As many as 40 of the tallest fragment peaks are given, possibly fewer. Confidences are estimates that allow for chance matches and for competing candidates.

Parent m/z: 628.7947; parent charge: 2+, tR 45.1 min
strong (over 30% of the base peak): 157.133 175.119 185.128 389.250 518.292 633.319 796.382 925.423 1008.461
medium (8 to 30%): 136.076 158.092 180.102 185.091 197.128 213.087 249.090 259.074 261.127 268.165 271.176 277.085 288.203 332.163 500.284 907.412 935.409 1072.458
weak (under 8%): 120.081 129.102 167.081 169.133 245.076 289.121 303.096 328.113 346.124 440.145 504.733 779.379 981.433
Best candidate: ALM[Oxidation]EYDETLR
Estimated probability: 99%
Modified residues: oxidation on M3
Theoretical neutral mass: 1255.5755 Da
Precursor mass error: -0.5 ppm
Bonds covered: 8 of 9
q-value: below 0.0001
Protein's organism: Proteus mirabilis
Precursor neutral mass: 1255.575 Da
Assignments: 136.076 = immonium Y, 157.133 = a2, 158.092 = y1-NH3, 175.119 = y1, 185.128 = b2, 245.076 = DE internal, 249.090 = M[Oxidation]E-CO internal, 259.074 = M[Oxidation]E-H2O internal, 261.127 = LM[Oxidation] internal, 268.165 = b3-CH4SO, 271.176 = y2-NH3, 277.085 = M[Oxidation]E internal, 288.203 = y2, 328.113 = DET-H2O internal, 332.163 = b3, 346.124 = DET internal, 389.250 = y3, 440.145 = M[Oxidation]EY internal, 500.284 = y4-H2O, 518.292 = y4, 633.319 = y5, 796.382 = y6, 907.412 = y7-H2O, 925.423 = y7, 1008.461 = y8-CH4SO, 1072.458 = y8

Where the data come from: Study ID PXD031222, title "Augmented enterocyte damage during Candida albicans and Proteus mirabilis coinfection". The study covers Candida albicans and Proteus mirabilis HI4320. Experimental condition: strain: HI4320; medium: KBM cell culture medium; treatment: none (unconditioned medium); time: 5 h. Proteolysis was carried out with trypsin. MS instrument: Q Exactive HF.